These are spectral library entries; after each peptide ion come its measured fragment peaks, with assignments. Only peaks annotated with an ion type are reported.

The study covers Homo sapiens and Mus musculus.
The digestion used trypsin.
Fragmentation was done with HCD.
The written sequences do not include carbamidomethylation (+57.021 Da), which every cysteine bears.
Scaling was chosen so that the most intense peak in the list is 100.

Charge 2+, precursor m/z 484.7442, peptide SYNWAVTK
mz=129.102 int=22 <y1-H2O>
mz=130.086 int=9 <y1-NH3>
mz=136.076 int=29 <Y immonium>
mz=147.113 int=16 <y1>
mz=159.092 int=2 <W immonium>
mz=201.124 int=5 <y4-NH3++>
mz=223.108 int=100 <a2>
mz=230.151 int=2 <y2-H2O>
mz=248.160 int=14 <y2>
mz=251.102 int=11 <b2>
mz=258.122 int=2 <internal WA>
mz=273.133 int=4 <internal NW-CO>
mz=301.129 int=12 <internal NW>
mz=347.229 int=7 <y3>
mz=372.167 int=16 <internal NWA>
mz=418.266 int=10 <y4>
mz=471.233 int=4 <internal NWAV>
mz=604.348 int=13 <y5>
mz=701.356 int=7 <y6-NH3>
mz=718.389 int=35 <y6>
mz=864.429 int=2 <y7-NH3>
mz=881.452 int=3 <y7>
Reliability: almost certain

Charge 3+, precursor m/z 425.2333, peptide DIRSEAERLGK
mz=129.102 int=82 <y1-H2O>
mz=130.086 int=43 <y1-NH3>
mz=147.113 int=55 <y1>
mz=201.123 int=93 <a2>
mz=204.135 int=12 <y2>
mz=229.121 int=10 <b2>
mz=337.202 int=13 <y6++>
mz=386.891 int=100 <y10+++>
mz=419.564 int=16 <precursor-NH3+++>
mz=479.241 int=38 <b8++>
mz=514.287 int=14 <y9-H2O++>
mz=514.779 int=23 <y9-NH3++>
mz=523.289 int=33 <y9++>
mz=535.785 int=31 <b9++>
mz=564.295 int=32 <b10++>
mz=571.320 int=12 <y10-NH3++>
mz=573.298 int=64 <a5>
mz=585.334 int=24 <y5-NH3>
mz=601.297 int=21 <b5>
mz=602.364 int=10 <y5>
mz=673.395 int=19 <y6>
mz=801.372 int=10 <b7>
Reliability: almost certain

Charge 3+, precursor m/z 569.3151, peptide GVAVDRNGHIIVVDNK
mz=110.071 int=33 <H immonium>
mz=129.102 int=100 <a2>
mz=130.086 int=21 <y1-NH3>
mz=147.113 int=35 <y1>
mz=157.097 int=16 <b2>
mz=228.136 int=10 <b3>
mz=244.132 int=11 <y2-NH3>
mz=261.156 int=30 <y2>
mz=376.187 int=10 <y3>
mz=453.731 int=33 <b9++>
mz=475.256 int=7 <y4>
mz=510.275 int=29 <b10++>
mz=566.812 int=16 <b11++>
mz=574.323 int=14 <y5>
mz=687.403 int=15 <y6>
mz=714.379 int=24 <b14-H2O++>
mz=766.411 int=7 <y14-H2O++>
mz=769.396 int=11 <b8>
mz=775.426 int=22 <y14++>
mz=800.492 int=7 <y7>
mz=906.457 int=21 <b9>
Reliability: almost certain